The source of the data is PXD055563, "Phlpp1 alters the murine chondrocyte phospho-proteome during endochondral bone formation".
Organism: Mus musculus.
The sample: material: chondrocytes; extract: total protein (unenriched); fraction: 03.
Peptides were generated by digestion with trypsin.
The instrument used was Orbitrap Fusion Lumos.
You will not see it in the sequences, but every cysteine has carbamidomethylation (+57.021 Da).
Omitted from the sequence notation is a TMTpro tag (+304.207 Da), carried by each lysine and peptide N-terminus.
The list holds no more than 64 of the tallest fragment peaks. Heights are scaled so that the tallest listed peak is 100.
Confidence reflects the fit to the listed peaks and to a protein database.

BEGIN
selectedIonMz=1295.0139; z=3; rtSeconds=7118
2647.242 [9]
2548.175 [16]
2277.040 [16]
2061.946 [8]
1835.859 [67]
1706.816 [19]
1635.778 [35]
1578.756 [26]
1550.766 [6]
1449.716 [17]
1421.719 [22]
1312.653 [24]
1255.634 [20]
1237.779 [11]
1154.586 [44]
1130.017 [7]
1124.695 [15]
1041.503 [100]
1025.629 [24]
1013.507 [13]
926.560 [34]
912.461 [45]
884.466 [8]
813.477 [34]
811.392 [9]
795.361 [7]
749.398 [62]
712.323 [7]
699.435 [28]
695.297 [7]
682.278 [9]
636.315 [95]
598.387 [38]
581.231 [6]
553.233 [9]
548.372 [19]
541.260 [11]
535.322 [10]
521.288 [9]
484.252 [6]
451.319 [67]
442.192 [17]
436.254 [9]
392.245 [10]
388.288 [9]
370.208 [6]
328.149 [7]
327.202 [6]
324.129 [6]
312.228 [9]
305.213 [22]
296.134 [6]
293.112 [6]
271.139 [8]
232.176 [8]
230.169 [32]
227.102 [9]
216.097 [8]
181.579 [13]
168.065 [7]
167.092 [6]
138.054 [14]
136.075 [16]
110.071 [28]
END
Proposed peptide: SEDIYEITGHEGAEPETNVGNVIVVLNTFK, 0.99
Modified residues: only the fixed ones
Formula: C160[13C]14H274N38[15N]4O57
Monoisotopic mass: 3882.0184 Da
Mass error: +0.4 ppm
Explained intensity: 83%
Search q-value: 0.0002
Taxon: Mus musculus
Precursor neutral mass: 3882.020 Da
Residues the ladder does not order: P15-E16, T17-N18, V19-V22
Identified fragments: 451.319 [y1], 598.387 [y2], 699.435 [y3], 813.477 [y4], 926.560 [y5], 1025.629 [y6], 1124.695 [y7], 1237.779 [y8], 392.245 [b1], 521.288 [b2], 636.315 [b3], 749.398 [b4], 912.461 [b5], 1041.503 [b6], 1154.586 [b7], 1255.634 [b8], 1312.653 [b9], 1449.716 [b10], 1578.756 [b11], 1635.778 [b12], 1706.816 [b13], 1835.859 [b14], 2061.946 [b16], 2277.040 [b18], 1130.017 [b18-H2O++], 884.466 [a5], 1013.507 [a6], 1421.719 [a10], 1550.766 [a11], 216.097 [TN internal], 227.102 [EP internal], 271.139 [NVG internal], 293.112 [YE internal], 296.134 [TGH internal], 312.228 [VIV internal], 324.129 [GHE internal], 327.202 [NVI internal], 328.149 [PET internal], 370.208 [VGNV internal], 442.192 [PETN internal], 541.260 [PETNV internal], 110.071 [imm. H], 136.075 [imm. Y], 305.213 [tag ion]